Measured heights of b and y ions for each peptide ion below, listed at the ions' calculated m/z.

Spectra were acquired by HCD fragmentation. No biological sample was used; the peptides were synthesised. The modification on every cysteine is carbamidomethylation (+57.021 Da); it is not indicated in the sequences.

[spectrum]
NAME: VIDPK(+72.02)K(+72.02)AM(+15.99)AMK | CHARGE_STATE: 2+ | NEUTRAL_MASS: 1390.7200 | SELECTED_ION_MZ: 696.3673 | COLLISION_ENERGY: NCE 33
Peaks
147.113 / 41% y1; 213.160 / 31% b2
278.153 / 7% y2; 328.187 / 18% b3
349.190 / 10% y3; 496.226 / 9% y4
532.778 / 100% y8²⁺; 567.263 / 24% y5
590.291 / 19% y9²⁺; 623.315 / 5% b10²⁺
767.379 / 27% y6; 967.495 / 12% y7
1064.548 / 73% y8; 1179.575 / 44% y9

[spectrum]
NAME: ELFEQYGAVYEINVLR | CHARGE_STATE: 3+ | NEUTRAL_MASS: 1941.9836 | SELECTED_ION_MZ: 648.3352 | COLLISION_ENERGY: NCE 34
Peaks
175.119 / 39% y1; 243.134 / 19% b2
288.203 / 19% y2; 387.271 / 12% y3
390.202 / 5% b3; 453.756 / 4% y7²⁺
501.314 / 46% y4; 614.398 / 74% y5
647.304 / 7% b5; 743.441 / 68% y6
867.388 / 9% b7; 906.504 / 100% y7
938.425 / 11% b8; 1005.573 / 18% y8
1037.494 / 7% b9; 1076.610 / 4% y9
1133.631 / 6% y10

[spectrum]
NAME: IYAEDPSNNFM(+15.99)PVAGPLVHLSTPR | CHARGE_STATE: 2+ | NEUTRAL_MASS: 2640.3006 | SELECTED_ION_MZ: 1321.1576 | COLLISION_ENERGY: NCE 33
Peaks
175.119 / 10% y1; 272.172 / 14% y2
277.155 / 7% b2; 460.251 / 13% y4
573.336 / 19% y5; 710.394 / 32% y6
809.463 / 8% y7; 1019.600 / 26% y9
1025.531 / 7% y19²⁺; 1076.621 / 44% y10
1147.658 / 44% y11; 1246.727 / 7% y12
1343.779 / 100% y13; 1490.815 / 7% y14